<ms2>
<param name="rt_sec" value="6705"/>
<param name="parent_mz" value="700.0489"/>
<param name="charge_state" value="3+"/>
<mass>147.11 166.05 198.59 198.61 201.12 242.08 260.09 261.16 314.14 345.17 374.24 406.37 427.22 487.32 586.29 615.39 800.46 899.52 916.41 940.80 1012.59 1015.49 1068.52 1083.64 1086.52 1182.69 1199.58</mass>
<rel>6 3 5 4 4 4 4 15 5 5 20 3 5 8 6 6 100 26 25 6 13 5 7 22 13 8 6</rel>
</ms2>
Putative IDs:
  GSDINVAQMVALVGQQIIGGK (confident, 99%)
Precursor error: -0.2 ppm
Share of listed intensity explained: 82%
Protein: DNA-directed RNA polymerase subunit (SMACR_06162, A0A8S8ZRC5)
Position in protein: 760-780
Taxon: Sordaria macrospora
Order not shown by the fragments: G1-D3, I4-V6, A7-M9, G14-Q15
Identified fragments: 800.46 (y(8)), 899.52 (y(9)), 916.41 (b(9)), 1083.64 (y(11)), 374.24 (y(4)), 261.16 (y(3)), 1086.52 (b(11)), 487.32 (y(5)), 1068.52 (b(11)-H2O), 147.11 (y(1)), 615.39 (y(6)), 586.29 (b(6)), 1015.49 (b(10)), 314.14 (GQQ internal), 242.08 (b(3)-H2O), 260.09 (b(3))

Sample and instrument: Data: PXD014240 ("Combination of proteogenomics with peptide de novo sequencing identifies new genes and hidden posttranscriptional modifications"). Origin (species): Sordaria macrospora. Experimental condition: strain: R19027 (wild type); genotype: wild type; genome: PRJNA391581; material: mycelium; time: 7 days; medium: BMM liquid medium; method: trypsin digestion, pH 8. Enzyme used for proteolysis: trypsin.